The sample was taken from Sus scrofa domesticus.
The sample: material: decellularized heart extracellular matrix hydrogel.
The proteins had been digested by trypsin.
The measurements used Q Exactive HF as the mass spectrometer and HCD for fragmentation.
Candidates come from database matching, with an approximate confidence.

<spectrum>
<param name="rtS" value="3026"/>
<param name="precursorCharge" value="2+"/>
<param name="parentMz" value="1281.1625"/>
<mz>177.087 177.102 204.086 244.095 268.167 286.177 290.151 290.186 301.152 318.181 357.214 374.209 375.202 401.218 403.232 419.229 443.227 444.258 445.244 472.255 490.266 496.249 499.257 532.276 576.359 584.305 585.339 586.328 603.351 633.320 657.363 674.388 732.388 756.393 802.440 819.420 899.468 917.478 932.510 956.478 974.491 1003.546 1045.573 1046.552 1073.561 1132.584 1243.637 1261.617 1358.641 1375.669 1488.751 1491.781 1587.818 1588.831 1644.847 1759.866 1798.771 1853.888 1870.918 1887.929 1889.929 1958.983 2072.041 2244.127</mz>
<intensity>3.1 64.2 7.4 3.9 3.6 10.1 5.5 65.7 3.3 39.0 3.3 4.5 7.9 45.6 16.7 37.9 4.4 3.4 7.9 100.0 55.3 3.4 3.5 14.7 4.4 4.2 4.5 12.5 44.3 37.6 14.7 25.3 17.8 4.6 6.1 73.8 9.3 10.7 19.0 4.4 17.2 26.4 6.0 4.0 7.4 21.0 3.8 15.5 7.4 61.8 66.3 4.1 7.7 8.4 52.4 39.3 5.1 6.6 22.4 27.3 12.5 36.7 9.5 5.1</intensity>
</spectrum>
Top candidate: [Carbamidomethyl]-FLTALAQDGVINEEAISVTELDR
ID confidence: 70%
Lower-ranked matches: other 30%
Assignments: y2+ at 290.151, y3+ at 403.232, y4+ at 532.276, y5+ at 633.320, y6+ at 732.388, y7+ at 819.420, y8+ at 932.510, y9+ at 1003.546, y10+ at 1132.584, y11+ at 1261.617, y12+ at 1375.669, y13+ at 1488.751, y14+ at 1587.818, y15+ at 1644.847, y16+ at 1759.866, y17+ at 1887.929, y18+ at 1958.983, y19+ at 2072.041, y21+ at 2244.127, b2+ at 318.181, b3+ at 419.229, b4+ at 490.266, b5+ at 603.351, b6+ at 674.388, b7+ at 802.440, b8+ at 917.478, b9+ at 974.491, b10+ at 1073.561, y12-NH3+ at 1358.641, y17-NH3+ at 1870.918, b3-H2O+ at 401.218, b4-H2O+ at 472.255, b5-H2O+ at 585.339, b8-H2O+ at 899.468, b9-H2O+ at 956.478, a1+ at 177.102, a2+ at 290.186, a10+ at 1045.573, int QD at 244.095, int LTA-H2O at 268.167, int LTA at 286.177, int TALA at 357.214, y14+ isotope at 1588.831